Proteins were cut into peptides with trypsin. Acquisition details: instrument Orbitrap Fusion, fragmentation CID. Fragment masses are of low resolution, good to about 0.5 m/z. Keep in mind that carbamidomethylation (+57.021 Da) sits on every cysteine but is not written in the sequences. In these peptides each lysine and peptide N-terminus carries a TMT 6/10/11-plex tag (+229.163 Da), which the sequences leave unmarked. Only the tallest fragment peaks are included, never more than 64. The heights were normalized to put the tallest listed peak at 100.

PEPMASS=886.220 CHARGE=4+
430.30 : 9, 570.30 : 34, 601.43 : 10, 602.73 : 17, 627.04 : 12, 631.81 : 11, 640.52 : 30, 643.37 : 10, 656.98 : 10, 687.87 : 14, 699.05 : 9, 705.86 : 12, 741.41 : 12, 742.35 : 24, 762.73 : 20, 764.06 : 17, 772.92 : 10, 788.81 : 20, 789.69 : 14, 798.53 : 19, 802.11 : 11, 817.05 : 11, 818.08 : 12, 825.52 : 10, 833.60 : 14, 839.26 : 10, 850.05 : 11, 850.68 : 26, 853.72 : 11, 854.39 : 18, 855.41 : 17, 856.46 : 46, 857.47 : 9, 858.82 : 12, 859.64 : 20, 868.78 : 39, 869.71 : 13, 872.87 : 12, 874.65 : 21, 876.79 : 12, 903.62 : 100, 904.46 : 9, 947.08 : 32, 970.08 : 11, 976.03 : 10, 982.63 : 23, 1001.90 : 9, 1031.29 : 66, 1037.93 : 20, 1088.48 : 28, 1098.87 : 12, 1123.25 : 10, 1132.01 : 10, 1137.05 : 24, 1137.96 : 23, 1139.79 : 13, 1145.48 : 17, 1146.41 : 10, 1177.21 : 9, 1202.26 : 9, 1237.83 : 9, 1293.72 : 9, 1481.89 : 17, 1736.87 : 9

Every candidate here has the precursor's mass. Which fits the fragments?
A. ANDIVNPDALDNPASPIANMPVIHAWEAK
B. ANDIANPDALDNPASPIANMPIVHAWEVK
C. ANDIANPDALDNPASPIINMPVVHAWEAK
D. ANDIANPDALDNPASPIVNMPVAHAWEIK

It's A: ANDIVNPDALDNPASPIANMPVIHAWEAK.

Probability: 99%
Marked peaks: y5 (833.60) | y9^2+ (640.52) | y12^2+ (798.53) | y14^2+ (903.62) | y15^2+ (947.08) | y16^2+ (982.63) | y17^2+ (1031.29) | y17^3+ (687.87) | y18^2+ (1088.48) | y20^2+ (1202.26) | y20^3+ (802.11) | y21^2+ (1237.83) | b4 (643.37) | b5 (742.35) | b6 (856.46) | b9 (1139.79) | b9^2+ (570.30) | b12 (1481.89) | b15 (1736.87) | b15^2+ (868.78) | b20^2+ (1132.01) | y2-NH3 (430.30) | b20-H2O^2+ (1123.25) | b14^2+ or y21^3+ (825.52) | b6 13C (857.47)